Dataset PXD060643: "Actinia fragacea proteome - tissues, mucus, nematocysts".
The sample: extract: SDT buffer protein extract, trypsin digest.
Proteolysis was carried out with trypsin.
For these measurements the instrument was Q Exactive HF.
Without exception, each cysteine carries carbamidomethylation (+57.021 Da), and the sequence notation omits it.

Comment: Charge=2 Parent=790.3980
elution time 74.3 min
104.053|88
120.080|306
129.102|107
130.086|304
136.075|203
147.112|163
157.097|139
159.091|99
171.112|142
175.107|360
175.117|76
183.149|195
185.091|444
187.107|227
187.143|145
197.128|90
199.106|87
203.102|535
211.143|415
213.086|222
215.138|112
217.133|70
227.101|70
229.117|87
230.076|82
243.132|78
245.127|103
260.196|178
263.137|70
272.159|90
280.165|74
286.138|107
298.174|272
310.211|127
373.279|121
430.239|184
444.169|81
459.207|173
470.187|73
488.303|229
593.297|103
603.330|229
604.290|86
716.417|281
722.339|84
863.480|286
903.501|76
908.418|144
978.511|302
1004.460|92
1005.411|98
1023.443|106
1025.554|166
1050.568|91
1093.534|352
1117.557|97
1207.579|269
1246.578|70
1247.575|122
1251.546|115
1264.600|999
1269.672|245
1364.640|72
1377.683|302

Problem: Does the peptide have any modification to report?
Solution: Nope.

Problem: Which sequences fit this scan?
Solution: {"TTLGNDDFLDDILK": 0.99}

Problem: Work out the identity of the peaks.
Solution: y1+ 147.112, y2+ 260.196, y3+ 373.279, y4+ 488.303, y5+ 603.330, y6+ 716.417, y7+ 863.480, y8+ 978.511, y9+ 1093.534, y10+ 1207.579, y10++ 604.290, y11+ 1264.600, y12+ 1377.683, b2+ 203.102, y1-H2O+ 129.102, y1-NH3+ 130.086, y11-H2O+ 1246.578, y11-NH3+ 1247.575, b2-H2O+ 185.091, b3-H2O+ 298.174, a2+ 175.107, internal LG 171.112, internal TL-CO 187.143, internal TL-H2O 197.128, internal TL 215.138, internal LD 229.117, internal ND 230.076, internal TLG 272.159, imm. F 120.080

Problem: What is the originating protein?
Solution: DNA polymerase (LOC116292005, A0A6P8HJP2, Actinia tenebrosa), residues 17 to 30.

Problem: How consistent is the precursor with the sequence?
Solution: Error +2.4 ppm vs. calculated m/z 790.3961.